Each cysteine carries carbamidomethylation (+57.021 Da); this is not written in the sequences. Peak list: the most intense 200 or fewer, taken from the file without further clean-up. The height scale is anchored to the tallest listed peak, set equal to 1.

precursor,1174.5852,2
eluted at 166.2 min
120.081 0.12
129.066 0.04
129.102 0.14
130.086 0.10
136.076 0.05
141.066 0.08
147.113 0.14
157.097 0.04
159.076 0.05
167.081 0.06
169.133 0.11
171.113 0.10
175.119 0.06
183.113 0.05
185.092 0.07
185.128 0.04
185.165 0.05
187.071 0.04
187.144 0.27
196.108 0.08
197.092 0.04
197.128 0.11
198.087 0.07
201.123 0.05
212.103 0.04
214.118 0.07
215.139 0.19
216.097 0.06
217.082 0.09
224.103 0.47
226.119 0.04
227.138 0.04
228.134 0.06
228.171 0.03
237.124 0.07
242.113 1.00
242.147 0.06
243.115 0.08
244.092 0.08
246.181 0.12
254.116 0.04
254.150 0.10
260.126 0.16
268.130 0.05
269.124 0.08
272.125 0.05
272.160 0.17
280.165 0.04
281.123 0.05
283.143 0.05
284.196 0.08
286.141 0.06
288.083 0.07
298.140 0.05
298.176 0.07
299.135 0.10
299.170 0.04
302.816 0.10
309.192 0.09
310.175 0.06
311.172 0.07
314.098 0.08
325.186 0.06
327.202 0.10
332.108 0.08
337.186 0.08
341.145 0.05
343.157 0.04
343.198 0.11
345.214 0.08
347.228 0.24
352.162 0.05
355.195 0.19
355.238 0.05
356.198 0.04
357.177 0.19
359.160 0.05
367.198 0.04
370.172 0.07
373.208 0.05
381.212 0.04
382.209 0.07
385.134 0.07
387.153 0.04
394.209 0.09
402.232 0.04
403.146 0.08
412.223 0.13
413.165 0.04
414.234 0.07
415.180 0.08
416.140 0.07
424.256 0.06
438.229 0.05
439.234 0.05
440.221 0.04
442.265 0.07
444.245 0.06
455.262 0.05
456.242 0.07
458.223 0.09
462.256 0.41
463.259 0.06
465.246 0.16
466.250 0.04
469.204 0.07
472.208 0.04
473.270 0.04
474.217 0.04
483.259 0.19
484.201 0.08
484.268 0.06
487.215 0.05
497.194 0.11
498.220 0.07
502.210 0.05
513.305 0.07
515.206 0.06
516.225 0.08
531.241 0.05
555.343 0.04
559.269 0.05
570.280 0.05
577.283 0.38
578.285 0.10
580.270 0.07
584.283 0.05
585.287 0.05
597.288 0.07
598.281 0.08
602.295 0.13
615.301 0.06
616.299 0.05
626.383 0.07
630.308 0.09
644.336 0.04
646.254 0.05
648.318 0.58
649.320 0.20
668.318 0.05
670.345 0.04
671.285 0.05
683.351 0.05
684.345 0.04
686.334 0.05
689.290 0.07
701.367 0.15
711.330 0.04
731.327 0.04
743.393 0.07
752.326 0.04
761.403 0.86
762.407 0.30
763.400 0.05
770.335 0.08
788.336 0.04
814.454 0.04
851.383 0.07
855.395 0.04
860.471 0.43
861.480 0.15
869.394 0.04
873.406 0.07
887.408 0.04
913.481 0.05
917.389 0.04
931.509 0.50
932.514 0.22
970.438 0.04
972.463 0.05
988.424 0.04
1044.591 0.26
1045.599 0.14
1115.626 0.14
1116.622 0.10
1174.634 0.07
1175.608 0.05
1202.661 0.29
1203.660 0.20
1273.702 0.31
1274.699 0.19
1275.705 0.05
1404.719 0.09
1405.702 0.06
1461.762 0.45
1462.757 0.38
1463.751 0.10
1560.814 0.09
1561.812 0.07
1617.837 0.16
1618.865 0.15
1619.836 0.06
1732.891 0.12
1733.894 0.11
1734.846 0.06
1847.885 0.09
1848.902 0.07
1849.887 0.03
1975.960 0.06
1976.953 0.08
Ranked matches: {"GTTLGADN(deam)GVGMASALAVLADDTVK": 0.99}
Elemental formula: C98H166N26O38S
Calculated mass: 2347.1577 Da
Precursor mass error: -0.8 ppm
Backbone bonds with an ion: 20 of 24
Protein: Cytosol non-specific dipeptidase (pepD, B4EUU6)
Protein positions: 109-133
Organism: Proteus mirabilis
Residues whose order the peaks leave open: G1-T2, G5-D7, G11-M12
Fragment matches:
- int. GA, 129.066
- y1-H2O, 129.102
- y1-NH3, 130.086
- b2-H2O, 141.066
- y1, 147.113
- int. GV, 157.097
- b2, 159.076
- int. LG, 171.113
- int. TV-H2O, 183.113
- int. AL, 185.128
- int. AD, 187.071
- int. TL-CO, 187.144
- int. TL-H2O, 197.128
- int. TV, 201.123
- int. GVG, 214.118
- int. TL, 215.139
- int. DT, 217.082
- y2-H2O, 228.171
- b3-H2O, 242.113
- int. LGA, 242.147
- b3-H2O isotope, 243.115
- int. GAD, 244.092
- y2, 246.181
- int. TLG-H2O, 254.150
- b3, 260.126
- int. N(deam)GV, 272.125
- int. TLG, 272.160
- int. LAV, 284.196
- int. DN(deam)G, 288.083
- int. DDT-H2O, 314.098
- int. DDT, 332.108
- int. TLGA, 343.198
- a4, 345.214
- y3, 347.228
- b4-H2O, 355.195
- b4-H2O isotope, 356.198
- int. LGAD, 357.177
- b4, 373.208
- int. DN(deam)GV, 387.153
- int. ADDT, 403.146
- b5-H2O, 412.223
- int. LADD, 415.180
- y4-H2O, 444.245
- y4, 462.256
- y4 isotope, 463.259
- b6-H2O, 483.259
- y5-H2O, 559.269
- y5, 577.283
- y5 isotope, 578.285
- b7-H2O, 598.281
- y6-H2O, 630.308
- y6, 648.318
- y6 isotope, 649.320
- b8, 731.327
- y7-H2O, 743.393
- y7, 761.403
- y7 isotope, 762.407
- b9-H2O, 770.335
- b9, 788.336
- y8, 860.471
- y8 isotope, 861.480
- b10-H2O, 869.394
- b10, 887.408
- y9, 931.509
- y9 isotope, 932.514
- y10, 1044.591
- y10 isotope, 1045.599
- y11, 1115.626
- y11 isotope, 1116.622
- y12, 1202.661
- y12 isotope, 1203.660
- y13, 1273.702
- y13 isotope, 1274.699
- y13 2nd isotope, 1275.705
- y15, 1461.762
- y15 isotope, 1462.757
- y15 2nd isotope, 1463.751
- y16, 1560.814
- y16 isotope, 1561.812
- y17, 1617.837
- y18, 1732.891
- y18 isotope, 1733.894
- y21, 1975.960
- y21 isotope, 1976.953

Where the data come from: The study covers Candida albicans and Proteus mirabilis HI4320. Sample details: strain: HI4320; medium: KBM cell culture medium; treatment: none (unconditioned medium); time: 5 h. The digestion used trypsin. Instrument | Q Exactive HF.